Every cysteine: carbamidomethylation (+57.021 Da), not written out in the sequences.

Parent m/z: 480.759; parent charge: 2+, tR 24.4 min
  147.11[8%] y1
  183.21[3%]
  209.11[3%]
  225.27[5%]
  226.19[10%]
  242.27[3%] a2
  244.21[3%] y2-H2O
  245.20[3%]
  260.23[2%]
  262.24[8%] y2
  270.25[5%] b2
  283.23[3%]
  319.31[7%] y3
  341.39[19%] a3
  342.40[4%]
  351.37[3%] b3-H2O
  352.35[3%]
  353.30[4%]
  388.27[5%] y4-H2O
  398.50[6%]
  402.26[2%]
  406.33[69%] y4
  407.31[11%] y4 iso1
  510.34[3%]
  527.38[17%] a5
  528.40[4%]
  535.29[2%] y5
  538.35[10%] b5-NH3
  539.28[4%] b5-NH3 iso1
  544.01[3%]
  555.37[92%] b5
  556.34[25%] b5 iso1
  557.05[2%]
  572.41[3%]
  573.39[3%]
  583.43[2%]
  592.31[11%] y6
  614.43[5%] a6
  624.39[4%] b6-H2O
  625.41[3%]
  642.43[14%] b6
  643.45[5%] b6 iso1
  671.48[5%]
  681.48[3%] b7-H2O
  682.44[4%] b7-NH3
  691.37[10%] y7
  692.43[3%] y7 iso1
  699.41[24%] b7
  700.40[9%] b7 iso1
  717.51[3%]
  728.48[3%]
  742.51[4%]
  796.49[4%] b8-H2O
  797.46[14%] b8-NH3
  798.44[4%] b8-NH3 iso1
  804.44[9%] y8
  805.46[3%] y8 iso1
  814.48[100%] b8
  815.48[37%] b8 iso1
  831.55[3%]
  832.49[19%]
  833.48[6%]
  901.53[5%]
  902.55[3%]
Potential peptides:
* RIVGESGDK, probability 0.99
Molecular formula: C39H69N13O15 | Matched intensity: 82% | Backbone bonds with an ion: 8 of 8 | Taxon: Bdellovibrio bacteriovorus | Neutral mass: 959.503 Da | Order not shown by the fragments: none

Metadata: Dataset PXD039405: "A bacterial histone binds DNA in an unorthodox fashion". Digestion of the proteins employed trypsin. Fragmentation was done with CID. MS2 resolution: low (0.5 m/z tolerance).